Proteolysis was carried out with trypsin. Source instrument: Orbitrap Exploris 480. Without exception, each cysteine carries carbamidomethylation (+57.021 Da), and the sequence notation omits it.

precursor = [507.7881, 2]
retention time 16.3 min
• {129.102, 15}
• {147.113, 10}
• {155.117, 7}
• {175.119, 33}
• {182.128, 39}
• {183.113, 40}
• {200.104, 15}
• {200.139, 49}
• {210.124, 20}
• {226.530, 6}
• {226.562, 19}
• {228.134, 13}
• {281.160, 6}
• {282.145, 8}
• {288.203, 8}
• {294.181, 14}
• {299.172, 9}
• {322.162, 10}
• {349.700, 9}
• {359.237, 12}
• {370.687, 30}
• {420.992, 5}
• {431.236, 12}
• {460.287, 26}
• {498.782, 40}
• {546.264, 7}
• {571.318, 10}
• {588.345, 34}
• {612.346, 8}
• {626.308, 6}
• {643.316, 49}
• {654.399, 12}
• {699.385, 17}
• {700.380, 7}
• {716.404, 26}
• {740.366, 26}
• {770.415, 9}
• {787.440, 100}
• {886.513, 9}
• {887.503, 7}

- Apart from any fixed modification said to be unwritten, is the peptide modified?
  No modification to report.

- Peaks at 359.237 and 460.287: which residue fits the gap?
  The spacing comes out at 101.050. That corresponds to threonine (T), residue mass 101.048.

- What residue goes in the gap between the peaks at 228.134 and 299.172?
  With a residue mass of 71.037, alanine (A) matches the gap of 71.038.

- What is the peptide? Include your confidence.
  QVAQQTALR
How sure: secure
Competing matches: -

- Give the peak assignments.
  - 175.119: y1
- 288.203: y2
- 359.237: y3
- 460.287: y4
- 588.345: y5
- 716.404: y6
- 787.440: y7
- 886.513: y8
- 228.134: b2
- 299.172: b3
- 571.318: y5-NH3
- 349.700: y6-H2O++
- 770.415: y7-NH3
- 210.124: b2-H2O
- 281.160: b3-H2O
- 282.145: b3-NH3
- 200.139: a2
- 498.782: p-H2O++
- 200.104: int AQ

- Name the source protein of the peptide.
  Prohibitin (DAEQUDRAFT_721401, A0A165TT71, Daedalea quercina), residues 215 to 223; number of other genes with the same peptide: 1.

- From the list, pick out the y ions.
  y1, y2, y3, y4, y5, y6, y7 and y8.

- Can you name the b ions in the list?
  b2 and b3.

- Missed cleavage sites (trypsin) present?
  No site was missed.